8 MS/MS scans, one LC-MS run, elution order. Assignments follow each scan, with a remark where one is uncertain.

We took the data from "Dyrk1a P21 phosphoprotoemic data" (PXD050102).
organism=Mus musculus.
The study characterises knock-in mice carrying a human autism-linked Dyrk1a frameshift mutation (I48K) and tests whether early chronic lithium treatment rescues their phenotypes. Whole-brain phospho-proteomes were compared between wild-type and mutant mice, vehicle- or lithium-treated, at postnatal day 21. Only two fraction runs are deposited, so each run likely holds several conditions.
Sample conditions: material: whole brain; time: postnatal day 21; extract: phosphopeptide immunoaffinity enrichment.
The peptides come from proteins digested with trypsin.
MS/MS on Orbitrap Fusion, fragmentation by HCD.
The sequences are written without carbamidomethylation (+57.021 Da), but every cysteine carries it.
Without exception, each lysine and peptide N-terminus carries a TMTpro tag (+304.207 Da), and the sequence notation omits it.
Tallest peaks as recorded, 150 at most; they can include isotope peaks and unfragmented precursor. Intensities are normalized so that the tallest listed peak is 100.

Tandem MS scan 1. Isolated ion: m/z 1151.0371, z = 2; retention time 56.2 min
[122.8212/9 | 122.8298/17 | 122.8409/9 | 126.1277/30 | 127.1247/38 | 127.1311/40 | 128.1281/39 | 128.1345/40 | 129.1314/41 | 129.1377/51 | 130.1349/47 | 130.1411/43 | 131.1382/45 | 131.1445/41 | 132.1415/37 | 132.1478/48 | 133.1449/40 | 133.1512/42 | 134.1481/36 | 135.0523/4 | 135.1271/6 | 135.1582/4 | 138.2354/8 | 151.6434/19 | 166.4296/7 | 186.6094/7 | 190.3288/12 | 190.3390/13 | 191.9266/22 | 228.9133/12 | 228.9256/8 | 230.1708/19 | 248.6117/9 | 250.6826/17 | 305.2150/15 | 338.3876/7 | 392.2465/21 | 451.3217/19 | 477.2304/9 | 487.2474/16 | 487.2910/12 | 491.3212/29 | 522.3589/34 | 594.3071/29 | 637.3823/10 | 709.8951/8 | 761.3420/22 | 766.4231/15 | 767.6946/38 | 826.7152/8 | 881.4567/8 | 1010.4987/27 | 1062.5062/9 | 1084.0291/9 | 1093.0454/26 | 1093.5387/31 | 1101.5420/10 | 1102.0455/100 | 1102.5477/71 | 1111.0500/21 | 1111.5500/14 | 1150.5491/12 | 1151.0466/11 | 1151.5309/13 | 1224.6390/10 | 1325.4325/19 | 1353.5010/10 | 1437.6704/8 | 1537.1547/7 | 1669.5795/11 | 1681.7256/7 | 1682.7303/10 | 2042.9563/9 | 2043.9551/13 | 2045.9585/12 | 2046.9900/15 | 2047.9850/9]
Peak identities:
451.32 y1
522.36 y2
637.38 y3
766.42 y4
881.46 y5
1010.50 y6
1224.64 y8
392.25 b1
594.31 b3
1437.67 b11-H3PO4
1102.05 p-H3PO4 2+
305.22 cleaved tag
126.13 reporter ion
127.12 reporter ion
127.13 reporter ion
128.13 reporter ion
128.13 reporter ion
129.13 reporter ion
129.14 reporter ion
130.13 reporter ion
130.14 reporter ion
131.14 reporter ion
131.14 reporter ion
132.14 reporter ion
132.15 reporter ion
133.14 reporter ion
133.15 reporter ion
134.15 reporter ion
135.16 reporter ion
1102.55 p-H3PO4 2+ 13C
Likeliest peptide: SSDS(+79.97)TNTTIEDEDAK
Probability correct: 60%
Also possible: SSDST(+79.97)NTTIEDEDAK, 25%; SSDSTNT(+79.97)TIEDEDAK, 10%
These differ only in where the modification sits.

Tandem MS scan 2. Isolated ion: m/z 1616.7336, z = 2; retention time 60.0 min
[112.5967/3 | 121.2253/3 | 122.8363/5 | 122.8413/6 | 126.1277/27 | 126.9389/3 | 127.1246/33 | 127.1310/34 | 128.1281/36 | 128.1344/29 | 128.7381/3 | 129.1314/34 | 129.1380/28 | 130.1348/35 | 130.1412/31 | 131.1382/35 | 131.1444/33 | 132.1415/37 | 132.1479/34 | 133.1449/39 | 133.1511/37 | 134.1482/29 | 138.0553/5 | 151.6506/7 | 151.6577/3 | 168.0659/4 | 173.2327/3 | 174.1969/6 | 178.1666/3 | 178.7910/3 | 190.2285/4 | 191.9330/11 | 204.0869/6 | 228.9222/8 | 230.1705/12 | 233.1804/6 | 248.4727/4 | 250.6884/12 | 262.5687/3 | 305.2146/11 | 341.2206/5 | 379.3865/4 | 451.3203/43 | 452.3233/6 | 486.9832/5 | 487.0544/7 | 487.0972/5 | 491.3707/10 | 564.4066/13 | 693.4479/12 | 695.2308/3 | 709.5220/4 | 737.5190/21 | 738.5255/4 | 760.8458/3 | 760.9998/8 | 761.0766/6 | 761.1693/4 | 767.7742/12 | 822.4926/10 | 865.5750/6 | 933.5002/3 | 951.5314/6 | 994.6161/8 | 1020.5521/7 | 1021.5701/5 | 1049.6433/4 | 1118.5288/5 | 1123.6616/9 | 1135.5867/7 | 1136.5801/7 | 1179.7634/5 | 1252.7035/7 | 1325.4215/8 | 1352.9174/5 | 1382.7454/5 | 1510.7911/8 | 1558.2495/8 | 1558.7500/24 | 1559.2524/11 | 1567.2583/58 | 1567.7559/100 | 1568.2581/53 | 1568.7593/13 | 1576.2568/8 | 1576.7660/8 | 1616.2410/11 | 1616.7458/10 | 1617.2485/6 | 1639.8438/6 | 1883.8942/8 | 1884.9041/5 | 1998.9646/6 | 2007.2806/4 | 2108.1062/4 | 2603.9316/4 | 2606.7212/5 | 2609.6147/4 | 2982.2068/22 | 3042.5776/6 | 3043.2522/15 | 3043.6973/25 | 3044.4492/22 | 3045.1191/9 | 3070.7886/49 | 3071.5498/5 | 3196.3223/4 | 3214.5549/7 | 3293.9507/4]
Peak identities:
451.32 y1
564.41 y2
693.45 y3
822.49 y4
951.53 y5
1118.53 y6
737.52 b1
865.58 b3
994.62 b4
1123.66 b5
1252.70 b6
1510.79 b8
1639.84 b9
1883.89 b11
1020.55 y6-H3PO4
1135.59 y7-H3PO4
709.52 a1
1567.26 p-H3PO4 2+
1616.24 p 2+
305.21 cleaved tag
126.13 reporter ion
127.12 reporter ion
127.13 reporter ion
128.13 reporter ion
128.13 reporter ion
129.13 reporter ion
129.14 reporter ion
130.13 reporter ion
130.14 reporter ion
131.14 reporter ion
131.14 reporter ion
132.14 reporter ion
132.15 reporter ion
133.14 reporter ion
133.15 reporter ion
134.15 reporter ion
452.32 y1 13C
738.53 b1 13C
1136.58 y7-H3PO4 13C
1567.76 p-H3PO4 2+ 13C
1568.26 p-H3PO4 2+ 13C2
1568.76 p-H3PO4 2+ 13C3
1616.75 p 2+ 13C
1617.25 p 2+ 13C2
1884.90 b11 13C
Likeliest peptide: KGAEEEEEEEDDDS(+79.97)EEEIK picked at isotope +1
Probability correct: 99%

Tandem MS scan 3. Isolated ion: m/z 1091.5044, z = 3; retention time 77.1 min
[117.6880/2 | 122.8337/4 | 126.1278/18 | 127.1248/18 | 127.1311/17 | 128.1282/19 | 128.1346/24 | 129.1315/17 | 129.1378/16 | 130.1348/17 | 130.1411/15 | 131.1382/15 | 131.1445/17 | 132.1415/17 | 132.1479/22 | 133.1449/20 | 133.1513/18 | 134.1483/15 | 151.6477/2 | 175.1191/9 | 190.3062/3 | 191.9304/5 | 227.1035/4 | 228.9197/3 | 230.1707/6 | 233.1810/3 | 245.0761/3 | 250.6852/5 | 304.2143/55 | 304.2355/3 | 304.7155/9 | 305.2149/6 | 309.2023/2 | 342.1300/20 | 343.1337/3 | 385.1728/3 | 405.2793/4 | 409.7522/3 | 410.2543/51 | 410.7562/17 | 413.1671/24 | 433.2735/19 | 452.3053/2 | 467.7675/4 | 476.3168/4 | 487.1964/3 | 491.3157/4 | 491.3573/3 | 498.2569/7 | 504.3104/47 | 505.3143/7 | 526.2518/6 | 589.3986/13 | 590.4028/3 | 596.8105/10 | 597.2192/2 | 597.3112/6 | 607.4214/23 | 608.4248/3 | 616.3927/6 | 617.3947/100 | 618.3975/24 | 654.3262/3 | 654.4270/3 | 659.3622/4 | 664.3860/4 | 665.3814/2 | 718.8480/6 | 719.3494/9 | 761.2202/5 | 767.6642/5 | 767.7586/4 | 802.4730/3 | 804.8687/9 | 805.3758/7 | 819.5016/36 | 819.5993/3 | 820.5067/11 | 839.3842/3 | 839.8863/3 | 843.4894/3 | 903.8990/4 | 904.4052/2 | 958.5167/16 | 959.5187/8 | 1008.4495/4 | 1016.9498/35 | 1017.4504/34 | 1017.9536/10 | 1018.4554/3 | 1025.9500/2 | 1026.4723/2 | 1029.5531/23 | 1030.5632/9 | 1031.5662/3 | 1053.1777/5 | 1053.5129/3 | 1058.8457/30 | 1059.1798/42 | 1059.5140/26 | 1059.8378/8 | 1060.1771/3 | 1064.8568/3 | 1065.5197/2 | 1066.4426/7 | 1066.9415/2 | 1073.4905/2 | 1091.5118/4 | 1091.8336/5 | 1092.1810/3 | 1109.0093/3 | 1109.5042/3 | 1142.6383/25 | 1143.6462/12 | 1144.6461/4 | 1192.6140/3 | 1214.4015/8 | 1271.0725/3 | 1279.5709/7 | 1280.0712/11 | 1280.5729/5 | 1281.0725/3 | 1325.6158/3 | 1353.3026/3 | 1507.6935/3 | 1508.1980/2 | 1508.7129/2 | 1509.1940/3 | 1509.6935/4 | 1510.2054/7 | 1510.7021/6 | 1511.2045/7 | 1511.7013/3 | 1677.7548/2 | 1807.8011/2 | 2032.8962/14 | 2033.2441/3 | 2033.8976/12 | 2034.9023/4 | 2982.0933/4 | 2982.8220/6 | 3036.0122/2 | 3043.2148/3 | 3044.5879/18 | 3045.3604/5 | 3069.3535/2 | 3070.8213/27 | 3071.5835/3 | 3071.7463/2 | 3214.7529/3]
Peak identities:
175.12 y1
607.42 y2
304.21 y2 2+
819.50 y4
410.25 y4 2+
467.77 y5 2+
1192.61 y7
596.81 y7 2+
654.33 y8 2+
718.85 y9 2+
804.87 y11 2+
433.27 b1
504.31 b2
617.39 b3
843.49 b5
958.52 b6
1029.55 b7
1142.64 b8
802.47 y4-NH3
1677.75 y12-H3PO4
839.38 y12-H3PO4 2+
903.90 y13-H3PO4 2+
2032.90 y15-H3PO4
1016.95 y15-H3PO4 2+
1073.49 y16-H3PO4 2+
1109.01 y17-H3PO4 2+
1279.57 y20-H3PO4 2+
405.28 a1
476.32 a2
589.40 a3
1058.85 p-H3PO4 3+
1091.51 p 3+
227.10 internal PE
245.08 internal ED
342.13 internal PED
413.17 internal PEDA
526.25 internal PEDAI
305.21 cleaved tag
126.13 reporter ion
127.12 reporter ion
127.13 reporter ion
128.13 reporter ion
128.13 reporter ion
129.13 reporter ion
129.14 reporter ion
130.13 reporter ion
130.14 reporter ion
131.14 reporter ion
131.14 reporter ion
132.14 reporter ion
132.15 reporter ion
133.14 reporter ion
133.15 reporter ion
134.15 reporter ion
304.72 y2 2+ 13C
343.13 internal PED 13C
410.76 y4 2+ 13C
505.31 b2 13C
590.40 a3 13C
597.31 y7 2+ 13C
608.42 y2 13C
618.40 b3 13C
719.35 y9 2+ 13C
805.38 y11 2+ 13C
820.51 y4 13C
839.89 y12-H3PO4 2+ 13C
904.41 y13-H3PO4 2+ 13C
959.52 b6 13C
1017.45 y15-H3PO4 2+ 13C
1017.95 y15-H3PO4 2+ 13C2
1018.46 y15-H3PO4 2+ 13C3
1030.56 b7 13C
1031.57 b7 13C2
1059.18 p-H3PO4 3+ 13C
1059.51 p-H3PO4 3+ 13C2
1109.50 y17-H3PO4 2+ 13C
1143.65 b8 13C
1144.65 b8 13C2
1280.07 y20-H3PO4 2+ 13C
1280.57 y20-H3PO4 2+ 13C2
1281.07 y20-H3PO4 2+ 13C3
2033.90 y15-H3PO4 13C
2034.90 y15-H3PO4 13C2
Likeliest peptide: QAIPEDAIPEES(+79.97)GDEDEEDPDKR
Probability correct: 99%

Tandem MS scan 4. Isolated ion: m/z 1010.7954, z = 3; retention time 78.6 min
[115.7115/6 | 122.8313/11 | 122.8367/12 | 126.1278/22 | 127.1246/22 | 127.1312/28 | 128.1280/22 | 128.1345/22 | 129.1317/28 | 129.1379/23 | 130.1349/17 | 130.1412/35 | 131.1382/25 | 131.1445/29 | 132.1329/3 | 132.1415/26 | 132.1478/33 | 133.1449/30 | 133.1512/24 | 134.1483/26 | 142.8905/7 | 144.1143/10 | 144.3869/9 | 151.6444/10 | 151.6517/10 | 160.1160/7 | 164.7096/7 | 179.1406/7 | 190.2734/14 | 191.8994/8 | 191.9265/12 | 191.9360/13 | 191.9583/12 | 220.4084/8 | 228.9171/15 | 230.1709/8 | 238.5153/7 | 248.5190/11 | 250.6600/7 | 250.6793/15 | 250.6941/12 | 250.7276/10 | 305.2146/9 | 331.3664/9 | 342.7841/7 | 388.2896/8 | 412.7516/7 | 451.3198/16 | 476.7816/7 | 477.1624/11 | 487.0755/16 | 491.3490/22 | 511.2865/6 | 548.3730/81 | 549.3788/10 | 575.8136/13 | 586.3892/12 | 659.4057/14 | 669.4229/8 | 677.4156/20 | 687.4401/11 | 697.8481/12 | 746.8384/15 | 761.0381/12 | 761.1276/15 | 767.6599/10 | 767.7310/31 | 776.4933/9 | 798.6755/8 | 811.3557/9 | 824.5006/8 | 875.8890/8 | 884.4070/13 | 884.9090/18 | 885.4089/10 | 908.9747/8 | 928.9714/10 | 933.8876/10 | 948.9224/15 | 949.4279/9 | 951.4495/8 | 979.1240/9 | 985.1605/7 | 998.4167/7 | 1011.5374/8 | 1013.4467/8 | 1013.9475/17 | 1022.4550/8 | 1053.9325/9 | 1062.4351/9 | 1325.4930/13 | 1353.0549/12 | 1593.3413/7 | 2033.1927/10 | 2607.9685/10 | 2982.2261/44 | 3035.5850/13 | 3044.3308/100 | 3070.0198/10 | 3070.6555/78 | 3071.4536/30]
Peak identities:
451.32 y1
548.37 y2
677.42 y3
776.49 y4
586.39 b3
687.44 b4
824.50 b5
412.75 b5 2+
476.78 b6 2+
746.84 b10 2+
811.36 b11 2+
875.89 b12 2+
1062.44 b15 2+
659.41 y3-H2O
669.42 b4-H2O
511.29 b7-H3PO4 2+
575.81 b8-H3PO4 2+
697.85 b10-H3PO4 2+
884.41 b13-H3PO4 2+
948.92 b14-H3PO4 2+
1013.45 b15-H3PO4 2+
1053.93 b15-NH3 2+
305.21 cleaved tag
126.13 reporter ion
127.12 reporter ion
127.13 reporter ion
128.13 reporter ion
128.13 reporter ion
129.13 reporter ion
129.14 reporter ion
130.13 reporter ion
130.14 reporter ion
131.14 reporter ion
131.14 reporter ion
132.14 reporter ion
132.15 reporter ion
133.14 reporter ion
133.15 reporter ion
134.15 reporter ion
549.38 y2 13C
884.91 b13-H3PO4 2+ 13C
885.41 b13-H3PO4 2+ 13C2
949.43 b14-H3PO4 2+ 13C
1013.95 b15-H3PO4 2+ 13C
Likeliest peptide: PLATHQS(+79.97)EEDEEDEEMVEPK
Probability correct: 99%

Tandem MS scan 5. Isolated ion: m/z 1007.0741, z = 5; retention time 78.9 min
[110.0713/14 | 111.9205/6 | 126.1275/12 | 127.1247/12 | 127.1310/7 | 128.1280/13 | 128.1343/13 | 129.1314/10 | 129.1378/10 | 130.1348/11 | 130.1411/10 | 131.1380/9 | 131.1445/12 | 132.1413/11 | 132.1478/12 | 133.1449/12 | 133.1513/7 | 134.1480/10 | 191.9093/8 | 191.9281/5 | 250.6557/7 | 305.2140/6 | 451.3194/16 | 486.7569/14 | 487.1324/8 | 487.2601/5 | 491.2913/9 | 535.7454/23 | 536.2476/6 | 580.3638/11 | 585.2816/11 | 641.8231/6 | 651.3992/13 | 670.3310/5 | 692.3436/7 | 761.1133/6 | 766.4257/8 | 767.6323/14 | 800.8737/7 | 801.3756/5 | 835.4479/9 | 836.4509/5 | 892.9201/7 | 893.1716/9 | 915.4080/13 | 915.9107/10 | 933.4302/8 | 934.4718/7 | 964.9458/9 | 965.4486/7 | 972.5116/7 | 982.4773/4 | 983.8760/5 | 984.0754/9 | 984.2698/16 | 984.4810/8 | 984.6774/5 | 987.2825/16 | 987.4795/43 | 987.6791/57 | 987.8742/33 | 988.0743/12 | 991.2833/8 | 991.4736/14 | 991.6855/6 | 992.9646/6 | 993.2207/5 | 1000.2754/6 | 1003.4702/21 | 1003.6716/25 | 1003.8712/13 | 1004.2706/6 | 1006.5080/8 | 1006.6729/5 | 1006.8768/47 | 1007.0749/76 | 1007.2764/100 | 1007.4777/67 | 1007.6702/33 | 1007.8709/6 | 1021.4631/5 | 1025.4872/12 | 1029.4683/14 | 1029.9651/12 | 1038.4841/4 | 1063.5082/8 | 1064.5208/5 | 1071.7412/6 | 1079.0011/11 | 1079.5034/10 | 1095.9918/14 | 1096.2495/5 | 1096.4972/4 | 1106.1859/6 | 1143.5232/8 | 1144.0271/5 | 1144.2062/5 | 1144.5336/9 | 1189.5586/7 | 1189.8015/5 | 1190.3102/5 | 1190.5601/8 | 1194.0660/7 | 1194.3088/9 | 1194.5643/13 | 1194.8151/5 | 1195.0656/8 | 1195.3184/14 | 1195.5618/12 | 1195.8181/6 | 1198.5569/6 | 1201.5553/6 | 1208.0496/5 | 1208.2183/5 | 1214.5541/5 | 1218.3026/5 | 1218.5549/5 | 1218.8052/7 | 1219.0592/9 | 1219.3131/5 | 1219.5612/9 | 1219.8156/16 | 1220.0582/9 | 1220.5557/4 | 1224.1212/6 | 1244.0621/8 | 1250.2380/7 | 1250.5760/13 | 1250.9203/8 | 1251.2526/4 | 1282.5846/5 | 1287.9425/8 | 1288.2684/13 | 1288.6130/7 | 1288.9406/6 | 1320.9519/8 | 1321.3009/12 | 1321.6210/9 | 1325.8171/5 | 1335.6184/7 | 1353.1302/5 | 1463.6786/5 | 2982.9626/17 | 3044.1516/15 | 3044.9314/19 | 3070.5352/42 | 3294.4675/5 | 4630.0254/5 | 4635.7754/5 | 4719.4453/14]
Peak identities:
451.32 y1
580.36 y2
651.40 y3
766.43 y4
933.43 y5
535.75 y6 2+
585.28 y7 2+
641.82 y8 2+
670.33 y9 2+
1106.19 y24 3+
1144.21 y25 3+
692.34 b3
934.47 b5
1063.51 b6
1335.62 b9
1463.68 b10
800.87 b11 2+
915.41 b13 2+
964.95 b14 2+
1029.47 b15 2+
1079.00 b16 2+
1143.52 b17 2+
1208.05 b18 2+
1250.24 b28 3+
1287.94 b29 3+
1320.95 b30 3+
835.45 y5-H3PO4
972.51 y6-H3PO4
486.76 y6-H3PO4 2+
1224.12 y17-H3PO4 2+
987.28 p-H3PO4 5+
1003.47 p-NH3 5+
1006.88 p 5+
110.07 imm H
305.21 cleaved tag
126.13 reporter ion
127.12 reporter ion
127.13 reporter ion
128.13 reporter ion
128.13 reporter ion
129.13 reporter ion
129.14 reporter ion
130.13 reporter ion
130.14 reporter ion
131.14 reporter ion
131.14 reporter ion
132.14 reporter ion
132.15 reporter ion
133.14 reporter ion
133.15 reporter ion
134.15 reporter ion
487.26 y6-H3PO4 2+ 13C
536.25 y6 2+ 13C
801.38 b11 2+ 13C
836.45 y5-H3PO4 13C
915.91 b13 2+ 13C
965.45 b14 2+ 13C
987.48 p-H3PO4 5+ 13C
987.68 p-H3PO4 5+ 13C2
987.87 p-H3PO4 5+ 13C3
1003.67 p-NH3 5+ 13C
1003.87 p-NH3 5+ 13C2
1007.07 p 5+ 13C
1007.28 p 5+ 13C2
1007.48 p 5+ 13C3
1029.97 b15 2+ 13C
1064.52 b6 13C
1079.50 b16 2+ 13C
1144.03 b17 2+ 13C
1144.53 y25 3+ 13C
1250.58 b28 3+ 13C
1250.92 b28 3+ 13C2
1251.25 b28 3+ 13C3
1288.27 b29 3+ 13C
1288.61 b29 3+ 13C2
1288.94 b29 3+ 13C3
Likeliest peptide: EEELEETGNQHNDVEVEEAGEEEEKEAGIVHS(+79.97)DAEK picked at isotope +1
Probability correct: 99%

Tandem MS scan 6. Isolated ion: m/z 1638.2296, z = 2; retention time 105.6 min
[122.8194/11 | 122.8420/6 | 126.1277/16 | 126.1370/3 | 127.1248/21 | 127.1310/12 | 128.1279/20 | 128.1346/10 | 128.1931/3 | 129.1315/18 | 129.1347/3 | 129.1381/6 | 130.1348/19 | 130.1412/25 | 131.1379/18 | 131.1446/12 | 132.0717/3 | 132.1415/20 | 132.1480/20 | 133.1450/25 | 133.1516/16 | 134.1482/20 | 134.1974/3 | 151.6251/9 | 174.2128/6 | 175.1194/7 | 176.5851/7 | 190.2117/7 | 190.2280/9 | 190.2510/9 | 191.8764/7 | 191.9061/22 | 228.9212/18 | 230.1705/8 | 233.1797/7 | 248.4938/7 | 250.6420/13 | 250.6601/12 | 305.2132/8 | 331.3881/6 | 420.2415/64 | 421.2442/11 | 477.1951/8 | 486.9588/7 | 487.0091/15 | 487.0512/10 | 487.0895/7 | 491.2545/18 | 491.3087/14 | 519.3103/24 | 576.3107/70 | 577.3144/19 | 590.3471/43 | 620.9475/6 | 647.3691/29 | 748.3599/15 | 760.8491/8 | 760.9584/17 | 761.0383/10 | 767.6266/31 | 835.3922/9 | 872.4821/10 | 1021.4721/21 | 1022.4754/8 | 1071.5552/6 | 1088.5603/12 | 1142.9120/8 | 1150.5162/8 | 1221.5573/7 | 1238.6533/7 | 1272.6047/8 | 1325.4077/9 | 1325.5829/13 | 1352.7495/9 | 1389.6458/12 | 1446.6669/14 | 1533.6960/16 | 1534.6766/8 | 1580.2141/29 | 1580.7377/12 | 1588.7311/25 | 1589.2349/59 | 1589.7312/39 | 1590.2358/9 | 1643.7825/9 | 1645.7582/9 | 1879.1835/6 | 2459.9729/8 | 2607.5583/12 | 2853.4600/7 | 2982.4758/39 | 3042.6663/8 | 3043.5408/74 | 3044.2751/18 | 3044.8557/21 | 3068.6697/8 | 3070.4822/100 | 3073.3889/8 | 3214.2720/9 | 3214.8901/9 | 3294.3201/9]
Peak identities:
175.12 y1
576.31 y6
748.36 y8
835.39 y9
1021.47 y10
1150.52 y11
1221.56 y12
1389.65 y14
1446.67 y15
1533.70 y16
420.24 b1
519.31 b2
590.35 b3
647.37 b4
872.48 b6
1088.56 b8
1272.60 b10-H3PO4
1643.78 b13-H3PO4
1588.73 p-H3PO4 2+
305.21 cleaved tag
126.13 reporter ion
127.12 reporter ion
127.13 reporter ion
128.13 reporter ion
128.13 reporter ion
129.13 reporter ion
129.13 reporter ion
129.14 reporter ion
130.13 reporter ion
130.14 reporter ion
131.14 reporter ion
131.14 reporter ion
132.14 reporter ion
132.15 reporter ion
133.15 reporter ion
133.15 reporter ion
134.15 reporter ion
421.24 b1 13C
577.31 y6 13C
1022.48 y10 13C
1589.23 p-H3PO4 2+ 13C
1589.73 p-H3PO4 2+ 13C2
1590.24 p-H3PO4 2+ 13C3
Likeliest peptide: DVAGPQSES(+79.97)DLEESGPAAEWSGDGSGSLR picked at isotope +1
Probability correct: 90%
Also possible: DVAGPQS(+79.97)ESDLEESGPAAEWSGDGSGSLR picked at isotope +1, 10%
These differ only in where the modification sits.

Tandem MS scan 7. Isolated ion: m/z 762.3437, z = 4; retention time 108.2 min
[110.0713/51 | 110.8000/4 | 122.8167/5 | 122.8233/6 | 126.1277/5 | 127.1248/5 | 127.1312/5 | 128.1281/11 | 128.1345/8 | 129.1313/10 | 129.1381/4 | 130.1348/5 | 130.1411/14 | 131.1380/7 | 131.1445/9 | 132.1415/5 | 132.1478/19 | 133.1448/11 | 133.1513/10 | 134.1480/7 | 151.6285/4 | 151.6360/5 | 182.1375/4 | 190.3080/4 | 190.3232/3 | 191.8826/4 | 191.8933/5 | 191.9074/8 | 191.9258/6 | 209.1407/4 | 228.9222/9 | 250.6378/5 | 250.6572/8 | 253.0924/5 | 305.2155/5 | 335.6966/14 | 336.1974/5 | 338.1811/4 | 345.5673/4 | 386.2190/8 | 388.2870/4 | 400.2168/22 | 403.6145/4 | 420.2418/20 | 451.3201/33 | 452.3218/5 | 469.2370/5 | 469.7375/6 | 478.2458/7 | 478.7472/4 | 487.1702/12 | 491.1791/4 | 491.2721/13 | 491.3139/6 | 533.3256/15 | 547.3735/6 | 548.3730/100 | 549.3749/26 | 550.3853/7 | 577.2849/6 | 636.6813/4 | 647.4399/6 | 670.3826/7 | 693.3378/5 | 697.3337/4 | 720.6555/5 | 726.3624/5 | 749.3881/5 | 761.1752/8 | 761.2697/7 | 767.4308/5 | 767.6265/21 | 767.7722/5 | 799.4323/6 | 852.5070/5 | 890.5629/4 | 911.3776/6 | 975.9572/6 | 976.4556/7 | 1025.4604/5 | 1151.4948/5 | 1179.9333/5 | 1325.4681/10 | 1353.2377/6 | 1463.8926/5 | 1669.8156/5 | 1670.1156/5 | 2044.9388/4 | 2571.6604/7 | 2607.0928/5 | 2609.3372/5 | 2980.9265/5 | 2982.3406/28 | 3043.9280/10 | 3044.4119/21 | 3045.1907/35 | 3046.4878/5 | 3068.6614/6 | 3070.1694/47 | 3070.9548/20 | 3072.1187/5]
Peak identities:
451.32 y1
548.37 y2
647.44 y3
420.24 b1
533.33 b2
670.38 b3
335.70 b3 2+
799.43 b4
400.22 b4 2+
478.25 b6-H3PO4 2+
911.38 b13-H3PO4 2+
110.07 imm H
305.22 cleaved tag
126.13 reporter ion
127.12 reporter ion
127.13 reporter ion
128.13 reporter ion
128.13 reporter ion
129.13 reporter ion
129.14 reporter ion
130.13 reporter ion
130.14 reporter ion
131.14 reporter ion
131.14 reporter ion
132.14 reporter ion
132.15 reporter ion
133.14 reporter ion
133.15 reporter ion
134.15 reporter ion
336.20 b3 2+ 13C
452.32 y1 13C
478.75 b6-H3PO4 2+ 13C
549.37 y2 13C
Likeliest peptide: DLHESS(+79.97)FS(+79.97)LS(+79.97)GSQIDDHVPK
Probability correct: 15%
Also possible: DLHES(+79.97)SFS(+79.97)LS(+79.97)GSQIDDHVPK, 15%; DLHESS(+79.97)FSLS(+79.97)GS(+79.97)QIDDHVPK, 15%; DLHES(+79.97)SFSLS(+79.97)GS(+79.97)QIDDHVPK, 15%; something unlisted, 40%
These differ only in where the modification sits.

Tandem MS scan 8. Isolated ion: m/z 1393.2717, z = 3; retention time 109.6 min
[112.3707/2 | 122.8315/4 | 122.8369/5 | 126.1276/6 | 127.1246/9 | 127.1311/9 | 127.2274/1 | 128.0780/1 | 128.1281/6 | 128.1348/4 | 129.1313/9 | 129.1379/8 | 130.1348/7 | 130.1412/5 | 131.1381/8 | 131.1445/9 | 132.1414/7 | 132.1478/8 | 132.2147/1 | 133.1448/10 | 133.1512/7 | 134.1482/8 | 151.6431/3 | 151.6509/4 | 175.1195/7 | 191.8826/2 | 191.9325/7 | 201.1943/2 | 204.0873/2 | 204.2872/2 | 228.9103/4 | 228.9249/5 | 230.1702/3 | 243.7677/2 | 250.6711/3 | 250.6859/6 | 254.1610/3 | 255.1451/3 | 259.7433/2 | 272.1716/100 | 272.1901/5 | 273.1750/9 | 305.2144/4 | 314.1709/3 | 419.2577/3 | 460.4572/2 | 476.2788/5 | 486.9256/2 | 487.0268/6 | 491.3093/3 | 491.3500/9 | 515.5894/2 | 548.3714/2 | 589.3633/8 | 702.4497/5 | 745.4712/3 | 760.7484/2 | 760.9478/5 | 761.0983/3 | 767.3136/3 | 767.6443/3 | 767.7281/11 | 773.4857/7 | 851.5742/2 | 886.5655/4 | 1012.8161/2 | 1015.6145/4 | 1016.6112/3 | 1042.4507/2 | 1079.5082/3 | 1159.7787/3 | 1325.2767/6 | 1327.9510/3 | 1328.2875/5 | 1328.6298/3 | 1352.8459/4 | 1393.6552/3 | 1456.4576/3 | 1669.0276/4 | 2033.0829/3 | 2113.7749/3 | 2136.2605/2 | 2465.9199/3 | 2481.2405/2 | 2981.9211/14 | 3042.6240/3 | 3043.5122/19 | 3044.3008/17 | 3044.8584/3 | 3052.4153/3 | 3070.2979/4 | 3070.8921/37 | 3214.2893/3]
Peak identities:
175.12 y1
272.17 y2
767.31 y6
419.26 b1
476.28 b2
589.36 b3
702.45 b4
773.49 b5
886.57 b6
1015.61 b7
3052.42 b23
254.16 y2-H2O
255.15 y2-NH3
314.17 internal AIE
305.21 cleaved tag
126.13 reporter ion
127.12 reporter ion
127.13 reporter ion
128.13 reporter ion
128.13 reporter ion
129.13 reporter ion
129.14 reporter ion
130.13 reporter ion
130.14 reporter ion
131.14 reporter ion
131.14 reporter ion
132.14 reporter ion
132.15 reporter ion
133.14 reporter ion
133.15 reporter ion
134.15 reporter ion
273.18 y2 13C
1016.61 b7 13C
Likeliest peptide: NGILAIEGTGS(+79.97)DVDDDM(+15.99)SGDEKQDNES(+79.97)NVDPR picked at isotope +1
Probability correct: 30%
Also possible: NGILAIEGT(+79.97)GSDVDDDM(+15.99)SGDEKQDNES(+79.97)NVDPR picked at isotope +1, 25%; NGILAIEGTGSDVDDDM(+15.99)S(+79.97)GDEKQDNES(+79.97)NVDPR picked at isotope +1, 15%; NGILAIEGT(+79.97)GSDVDDDM(+15.99)SGDEKQDN(+0.98)ES(+79.97)NVDPR, 10%; something unlisted, 20%